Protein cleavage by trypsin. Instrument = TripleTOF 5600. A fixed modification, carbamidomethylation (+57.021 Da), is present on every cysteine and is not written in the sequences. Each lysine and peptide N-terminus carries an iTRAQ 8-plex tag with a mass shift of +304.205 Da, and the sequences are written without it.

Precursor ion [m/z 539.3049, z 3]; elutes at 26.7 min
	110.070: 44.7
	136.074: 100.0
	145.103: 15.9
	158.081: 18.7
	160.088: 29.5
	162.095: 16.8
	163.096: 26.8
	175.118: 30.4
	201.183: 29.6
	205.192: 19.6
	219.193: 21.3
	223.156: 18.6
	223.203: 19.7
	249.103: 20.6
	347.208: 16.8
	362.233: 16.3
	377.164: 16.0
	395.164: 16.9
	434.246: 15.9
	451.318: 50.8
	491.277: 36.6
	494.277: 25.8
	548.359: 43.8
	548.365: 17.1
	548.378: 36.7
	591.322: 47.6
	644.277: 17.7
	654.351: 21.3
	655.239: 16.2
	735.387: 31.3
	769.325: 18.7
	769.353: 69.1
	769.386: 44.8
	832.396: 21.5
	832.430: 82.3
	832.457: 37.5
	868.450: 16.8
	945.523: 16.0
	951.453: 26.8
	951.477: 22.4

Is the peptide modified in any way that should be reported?
None.

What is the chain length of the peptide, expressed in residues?
The peptide is 9 residues long.

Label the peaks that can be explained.
y1 +K at 451.318, y2 +P at 548.365, b1 +G at 362.233, b2 +E at 491.277, b3 +Y at 654.351, b4 +D at 769.353, b5 +V at 868.450, b6-H2O at 951.477, imm Y at 136.074

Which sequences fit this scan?
GEYDVTVPK, 0.99

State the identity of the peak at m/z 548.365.
You are looking at y2 at m/z 548.365, which corresponds to the last 2 residues (PK), charge 1+.